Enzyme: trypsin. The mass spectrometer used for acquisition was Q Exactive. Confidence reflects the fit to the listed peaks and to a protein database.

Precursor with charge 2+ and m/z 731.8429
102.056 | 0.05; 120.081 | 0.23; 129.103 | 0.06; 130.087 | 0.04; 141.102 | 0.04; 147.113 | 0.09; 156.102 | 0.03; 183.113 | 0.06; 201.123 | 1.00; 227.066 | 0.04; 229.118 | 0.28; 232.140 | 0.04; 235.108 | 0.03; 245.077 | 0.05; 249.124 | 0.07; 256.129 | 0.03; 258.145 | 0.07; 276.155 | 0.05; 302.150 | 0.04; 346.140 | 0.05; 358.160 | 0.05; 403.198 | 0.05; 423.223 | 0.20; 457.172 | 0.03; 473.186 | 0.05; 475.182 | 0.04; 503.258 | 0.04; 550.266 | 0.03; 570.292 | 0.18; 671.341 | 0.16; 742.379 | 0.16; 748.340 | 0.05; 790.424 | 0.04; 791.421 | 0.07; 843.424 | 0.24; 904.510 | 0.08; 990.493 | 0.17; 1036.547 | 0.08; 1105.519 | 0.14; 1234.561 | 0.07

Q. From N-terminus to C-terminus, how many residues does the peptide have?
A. 12 residues long.

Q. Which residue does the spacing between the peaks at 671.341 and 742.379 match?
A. The observed gap, 71.038, agrees with the residue mass of alanine (A), 71.037.

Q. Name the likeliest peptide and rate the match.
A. DLEDFTATFFEK - 0.99

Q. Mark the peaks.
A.
201.123  a2
229.118  b2
843.424  y7
120.081  F immonium
423.223  y3
570.292  y4
990.493  y8
671.341  y5
742.379  y6
1105.519  y9
147.113  y1
258.145  y2-H2O
249.124  internal FT
1234.561  y10
129.103  y1-H2O
276.155  y2
358.160  b3
102.056  E immonium
245.077  internal ED
473.186  b4
130.087  y1-NH3
227.066  internal ED-H2O

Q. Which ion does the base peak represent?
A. The m/z 201.123 peak is a2, meaning the first 2 residues (DL), charge 1+, minus CO.

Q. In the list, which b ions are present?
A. b2, b3 and b4.

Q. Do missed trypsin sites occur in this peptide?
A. No missed cleavages.

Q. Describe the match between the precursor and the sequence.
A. The calculated m/z comes out at 731.8405, for an error of +3.3 ppm.